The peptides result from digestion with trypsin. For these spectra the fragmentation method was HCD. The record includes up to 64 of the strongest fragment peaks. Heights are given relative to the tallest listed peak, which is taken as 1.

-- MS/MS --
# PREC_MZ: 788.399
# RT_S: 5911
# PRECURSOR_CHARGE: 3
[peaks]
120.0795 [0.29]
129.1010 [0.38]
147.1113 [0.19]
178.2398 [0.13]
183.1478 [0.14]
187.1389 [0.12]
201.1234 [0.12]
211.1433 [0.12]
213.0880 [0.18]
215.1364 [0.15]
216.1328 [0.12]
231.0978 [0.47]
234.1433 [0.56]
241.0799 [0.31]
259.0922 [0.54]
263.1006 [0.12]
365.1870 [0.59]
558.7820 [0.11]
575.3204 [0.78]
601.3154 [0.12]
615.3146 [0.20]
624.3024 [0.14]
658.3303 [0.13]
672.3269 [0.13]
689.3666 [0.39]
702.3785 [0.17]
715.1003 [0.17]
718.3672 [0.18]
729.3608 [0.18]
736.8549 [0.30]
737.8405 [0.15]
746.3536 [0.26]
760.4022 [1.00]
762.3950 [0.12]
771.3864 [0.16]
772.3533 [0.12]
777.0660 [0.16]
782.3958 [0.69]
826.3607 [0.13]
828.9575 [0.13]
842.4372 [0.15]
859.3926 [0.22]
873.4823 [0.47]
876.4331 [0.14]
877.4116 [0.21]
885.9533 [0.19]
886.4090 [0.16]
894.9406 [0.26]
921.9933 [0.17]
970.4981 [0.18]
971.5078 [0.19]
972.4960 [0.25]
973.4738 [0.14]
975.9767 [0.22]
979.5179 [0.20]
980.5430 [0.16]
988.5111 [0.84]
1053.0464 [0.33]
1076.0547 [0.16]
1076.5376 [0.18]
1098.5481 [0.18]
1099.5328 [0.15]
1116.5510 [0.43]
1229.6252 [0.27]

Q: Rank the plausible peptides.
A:
* EEFDDKLKELQDIANPIMSK (secure, 99%)

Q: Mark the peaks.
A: y7 = 760.4022, y9 = 988.5111, y5 = 575.3204, prec-H2O+++ = 782.3958, y3 = 365.1870, y2 = 234.1433, b2 = 259.0922, y8 = 873.4823, a2 = 231.0978, y10 = 1116.5510, y6 = 689.3666, y1-H2O = 129.1010, y18++ = 1053.0464, b2-H2O = 241.0799, b12-H2O++ = 736.8549, imm F = 120.0795, b10-H2O = 1229.6252, b15++ = 894.9406, b7-H2O = 859.3926, b10-H2O++ = 615.3146, y17++ = 979.5179, y9-H2O isotope = 971.5078, y1 = 147.1113, y10-H2O = 1098.5481, y9-H2O = 970.4981, y16++ = 921.9933, b15-NH3++ = 886.4090, y10-NH3 = 1099.5328, b10++ = 624.3024, internal-PI-CO = 183.1478, y6-NH3 = 672.3269, internal-PI = 211.1433, internal-FD = 263.1006, y2-H2O = 216.1328, y10++ = 558.7820